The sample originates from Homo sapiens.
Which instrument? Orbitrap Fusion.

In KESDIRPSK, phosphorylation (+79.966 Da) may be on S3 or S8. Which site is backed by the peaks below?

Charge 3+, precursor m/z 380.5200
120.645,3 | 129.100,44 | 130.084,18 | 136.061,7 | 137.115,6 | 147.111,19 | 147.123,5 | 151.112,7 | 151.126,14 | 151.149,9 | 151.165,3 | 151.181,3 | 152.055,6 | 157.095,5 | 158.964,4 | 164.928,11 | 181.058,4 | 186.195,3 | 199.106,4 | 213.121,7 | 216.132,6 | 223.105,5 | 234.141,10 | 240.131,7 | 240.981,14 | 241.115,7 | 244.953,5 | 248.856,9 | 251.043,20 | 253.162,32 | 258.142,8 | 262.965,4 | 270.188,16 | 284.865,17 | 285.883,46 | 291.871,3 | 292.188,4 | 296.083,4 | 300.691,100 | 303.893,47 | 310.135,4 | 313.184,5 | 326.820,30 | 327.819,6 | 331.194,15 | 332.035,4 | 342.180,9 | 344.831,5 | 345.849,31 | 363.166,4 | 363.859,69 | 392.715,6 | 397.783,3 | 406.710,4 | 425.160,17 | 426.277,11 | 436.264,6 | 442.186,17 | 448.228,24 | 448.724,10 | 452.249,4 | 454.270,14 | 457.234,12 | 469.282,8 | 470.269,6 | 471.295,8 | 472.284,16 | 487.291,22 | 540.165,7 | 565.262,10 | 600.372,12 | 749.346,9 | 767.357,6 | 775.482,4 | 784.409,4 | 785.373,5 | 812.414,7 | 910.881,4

Take y5^2 at 300.691, y3 at 331.194 and y4 at 487.291: this evidence fits S3 and not S8. The modified site is S3, giving KES[Phospho]DIRPSK.

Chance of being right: 99%
Annotated peaks: 147.111 [y1], 234.141 [y2], 331.194 [y3], 487.291 [y4], 600.372 [y5], 300.691 [y5^2], 258.142 [b2], 540.165 [b4], 129.100 [y1-H2O], 130.084 [y1-NH3], 216.132 [y2-H2O], 313.184 [y3-H2O], 157.095 [y3-H2O^2], 469.282 [y4-H2O], 470.269 [y4-NH3], 392.715 [y7-H3PO4^2], 457.234 [y8-H3PO4^2], 240.131 [b2-H2O], 241.115 [b2-NH3], 442.186 [b4-H3PO4], 448.228 [b8-H3PO4^2], 454.270 [internal IRPS], 448.724 [b8-H3PO4^2 13C]